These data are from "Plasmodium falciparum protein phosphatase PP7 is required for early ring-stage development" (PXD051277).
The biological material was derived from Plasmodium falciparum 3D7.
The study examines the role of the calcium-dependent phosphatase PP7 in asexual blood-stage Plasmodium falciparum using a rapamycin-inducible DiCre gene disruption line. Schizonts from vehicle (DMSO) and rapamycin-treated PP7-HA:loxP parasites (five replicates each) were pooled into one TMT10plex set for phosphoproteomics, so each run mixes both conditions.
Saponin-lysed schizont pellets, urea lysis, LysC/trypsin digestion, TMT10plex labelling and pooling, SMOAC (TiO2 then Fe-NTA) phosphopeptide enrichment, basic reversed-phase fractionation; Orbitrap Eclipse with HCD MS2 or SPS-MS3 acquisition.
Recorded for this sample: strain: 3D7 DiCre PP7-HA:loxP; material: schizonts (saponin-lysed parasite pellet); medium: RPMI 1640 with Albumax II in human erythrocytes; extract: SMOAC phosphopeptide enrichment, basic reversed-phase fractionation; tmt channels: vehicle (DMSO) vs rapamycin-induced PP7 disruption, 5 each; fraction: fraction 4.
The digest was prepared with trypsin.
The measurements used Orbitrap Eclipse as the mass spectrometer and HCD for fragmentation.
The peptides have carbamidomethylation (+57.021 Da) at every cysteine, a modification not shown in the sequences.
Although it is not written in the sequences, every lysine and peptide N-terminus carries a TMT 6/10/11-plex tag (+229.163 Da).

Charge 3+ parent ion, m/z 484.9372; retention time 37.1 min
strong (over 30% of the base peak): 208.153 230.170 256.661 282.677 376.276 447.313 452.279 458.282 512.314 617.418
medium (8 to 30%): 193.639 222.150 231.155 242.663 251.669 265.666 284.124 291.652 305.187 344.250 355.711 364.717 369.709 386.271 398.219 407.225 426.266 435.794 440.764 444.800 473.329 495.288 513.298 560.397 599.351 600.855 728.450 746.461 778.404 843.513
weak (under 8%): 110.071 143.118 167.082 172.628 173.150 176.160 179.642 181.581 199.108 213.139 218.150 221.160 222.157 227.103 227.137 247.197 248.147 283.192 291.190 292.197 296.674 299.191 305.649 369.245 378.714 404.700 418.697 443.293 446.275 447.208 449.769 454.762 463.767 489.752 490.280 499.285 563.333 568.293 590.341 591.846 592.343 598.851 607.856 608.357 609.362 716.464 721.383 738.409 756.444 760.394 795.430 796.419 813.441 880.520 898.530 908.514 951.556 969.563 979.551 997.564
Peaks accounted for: y1 at 376.276, y2 at 447.313, y3 at 560.397, y4 at 617.418, y5 at 746.461, y6 at 843.513, b1 at 386.271, b1++ at 193.639, b2 at 443.293, b2++ at 222.150, b3++ at 305.649, b5++ at 418.697, b6++ at 447.208, y5-H2O at 728.450, y8-H3PO4 at 969.563, b2-NH3 at 426.266, b3-H3PO4 at 512.314, b3-H3PO4++ at 256.661, b4-H3PO4 at 609.362, b4-H3PO4++ at 305.187, b5-H3PO4 at 738.409, b5-H3PO4++ at 369.709, b6-H3PO4 at 795.430, b6-H3PO4++ at 398.219, b7-H3PO4 at 908.514, b7-H3PO4++ at 454.762, b8-H3PO4 at 979.551, b8-H3PO4++ at 490.280, p-H3PO4+++ at 452.279, internal PE-CO at 199.108, internal PE at 227.103, internal PEG at 284.124, whole tag at 230.170
ID: RGS(ph)PEGLAK, very strong
Modifications: phosphorylation on S3 | Species: Plasmodium falciparum | Observed mass: 1451.790 Da